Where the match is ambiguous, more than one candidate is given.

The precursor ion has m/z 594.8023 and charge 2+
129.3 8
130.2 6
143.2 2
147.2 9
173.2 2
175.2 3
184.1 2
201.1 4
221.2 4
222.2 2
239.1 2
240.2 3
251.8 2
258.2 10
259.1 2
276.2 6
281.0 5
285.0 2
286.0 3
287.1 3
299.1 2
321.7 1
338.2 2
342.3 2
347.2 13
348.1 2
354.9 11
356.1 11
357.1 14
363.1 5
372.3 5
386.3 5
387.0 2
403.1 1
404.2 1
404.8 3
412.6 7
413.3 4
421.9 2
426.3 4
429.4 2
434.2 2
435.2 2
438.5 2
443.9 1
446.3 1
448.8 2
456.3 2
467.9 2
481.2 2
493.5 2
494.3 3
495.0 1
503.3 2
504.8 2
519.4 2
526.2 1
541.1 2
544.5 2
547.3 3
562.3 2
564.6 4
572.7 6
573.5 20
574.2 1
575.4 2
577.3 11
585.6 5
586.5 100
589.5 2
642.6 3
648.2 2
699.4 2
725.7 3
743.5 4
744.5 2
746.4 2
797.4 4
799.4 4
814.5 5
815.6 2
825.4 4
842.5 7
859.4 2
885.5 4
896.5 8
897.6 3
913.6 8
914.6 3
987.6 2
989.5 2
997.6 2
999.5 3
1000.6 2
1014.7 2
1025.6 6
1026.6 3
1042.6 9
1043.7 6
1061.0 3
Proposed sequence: [Carbamyl]-RNEAQTVAEK
Probability correct: 75%
Other possibilities: anything else (confidence 25%)
Neutral mass: 1187.590 Da
Peak assignments:
y1 147.2
y2-18 258.2
y2 276.2
y3 347.2
b3-17 426.3
y5 547.3
b6 743.5
b6 iso1 744.5
y7 746.4
b7 842.5
b8-17 896.5
b8-17 iso1 897.6
b8 913.6
b8 iso1 914.6
y9 989.5
b9-17 1025.6
b9-17 iso1 1026.6
b9 1042.6
b9 iso1 1043.7

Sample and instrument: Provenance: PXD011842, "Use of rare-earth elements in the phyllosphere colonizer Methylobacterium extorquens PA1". Sample organism: Methylorubrum extorquens PA1. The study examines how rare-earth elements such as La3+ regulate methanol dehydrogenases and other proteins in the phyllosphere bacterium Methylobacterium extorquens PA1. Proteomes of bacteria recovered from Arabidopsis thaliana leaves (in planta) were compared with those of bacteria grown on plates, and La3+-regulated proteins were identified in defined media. Protease used: trypsin. Acquisition details: instrument Orbitrap Fusion, fragmentation HCD. Fragment m/z values are accurate only to about 0.5.